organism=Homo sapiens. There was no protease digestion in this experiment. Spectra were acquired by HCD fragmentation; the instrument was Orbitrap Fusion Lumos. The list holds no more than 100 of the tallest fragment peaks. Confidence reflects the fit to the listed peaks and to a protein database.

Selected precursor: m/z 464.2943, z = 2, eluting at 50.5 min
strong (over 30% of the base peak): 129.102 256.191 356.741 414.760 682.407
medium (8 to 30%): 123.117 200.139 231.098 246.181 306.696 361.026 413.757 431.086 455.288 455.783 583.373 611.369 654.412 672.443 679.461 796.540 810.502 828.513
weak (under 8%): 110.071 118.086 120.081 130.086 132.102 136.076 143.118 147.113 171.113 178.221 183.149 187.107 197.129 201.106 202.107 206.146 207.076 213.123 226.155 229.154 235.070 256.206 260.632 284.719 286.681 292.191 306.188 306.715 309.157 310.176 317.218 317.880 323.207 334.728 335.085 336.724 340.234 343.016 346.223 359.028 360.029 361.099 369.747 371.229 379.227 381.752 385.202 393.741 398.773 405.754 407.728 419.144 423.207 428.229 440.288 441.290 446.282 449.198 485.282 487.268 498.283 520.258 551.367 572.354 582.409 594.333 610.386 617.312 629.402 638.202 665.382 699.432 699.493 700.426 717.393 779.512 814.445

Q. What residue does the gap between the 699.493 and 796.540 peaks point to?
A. The match is proline (P): gap 97.047, residue mass 97.053.

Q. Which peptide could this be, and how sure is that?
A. MPRLIAKV
Certainty: confident

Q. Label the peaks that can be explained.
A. 118.086 -> y1 | 246.181 -> y2 | 317.218 -> y3 | 699.493 -> y6 | 796.540 -> y7 | 398.773 -> y7 2+ | 385.202 -> b3 | 498.283 -> b4 | 611.369 -> b5 | 306.188 -> b5 2+ | 682.407 -> b6 | 810.502 -> b7 | 405.754 -> b7 2+ | 229.154 -> y2-NH3 | 779.512 -> y7-NH3 | 665.382 -> b6-NH3 | 201.106 -> a2 | 583.373 -> a5 | 654.412 -> a6 | 455.288 -> precursor-H2O 2+ | 455.783 -> precursor-NH3 2+ | 551.367 -> int PRLIA | 679.461 -> int PRLIAK

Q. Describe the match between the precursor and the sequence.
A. The calculated m/z is 464.2940, so the error is +0.5 ppm.

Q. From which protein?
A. Eukaryotic translation initiation factor 5 (EIF5, P55010), residues 18 to 25.